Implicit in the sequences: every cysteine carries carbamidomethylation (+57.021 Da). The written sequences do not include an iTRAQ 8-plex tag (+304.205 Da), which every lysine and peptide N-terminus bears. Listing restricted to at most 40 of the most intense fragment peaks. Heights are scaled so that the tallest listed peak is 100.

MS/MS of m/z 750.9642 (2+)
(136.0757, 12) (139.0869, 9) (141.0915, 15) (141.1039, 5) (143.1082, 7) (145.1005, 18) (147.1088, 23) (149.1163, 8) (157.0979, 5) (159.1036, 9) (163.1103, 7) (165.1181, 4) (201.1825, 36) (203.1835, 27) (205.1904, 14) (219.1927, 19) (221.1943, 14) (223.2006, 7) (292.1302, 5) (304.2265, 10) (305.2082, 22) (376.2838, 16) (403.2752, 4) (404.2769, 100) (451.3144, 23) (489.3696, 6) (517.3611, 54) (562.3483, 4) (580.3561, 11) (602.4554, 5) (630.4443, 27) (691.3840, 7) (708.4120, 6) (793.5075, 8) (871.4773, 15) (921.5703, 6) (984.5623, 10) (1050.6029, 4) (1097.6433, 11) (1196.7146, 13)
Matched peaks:
451.31 → y1 +K
580.36 → y2 +E
708.41 → y3 +Q
871.48 → y4 +Y
984.56 → y5 +I
1097.64 → y6 +I
404.28 → b1 +V
517.36 → b2 +I
630.44 → b3 +I
793.51 → b4 +Y
921.57 → b5 +Q
1050.60 → b6 +E
562.35 → y2-H2O
691.38 → y3-NH3
376.28 → a1
489.37 → a2
602.46 → a3
136.08 → imm Y
305.21 → whole tag
Candidate peptides: {"VIIYQEK": 0.99}
Mods: only the fixed ones
Calculated mass: 1499.9173 Da
Error: -2.3 ppm
Share of listed intensity explained: 57%
Backbone bonds with an ion: 6 of 6
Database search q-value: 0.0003
Observed mass: 1499.914 Da

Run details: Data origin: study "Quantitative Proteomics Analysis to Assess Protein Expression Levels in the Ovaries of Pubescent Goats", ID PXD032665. Organism(s): Capra hircus. Proteins were proteolysed with trypsin. The instrument used was Q Exactive HF.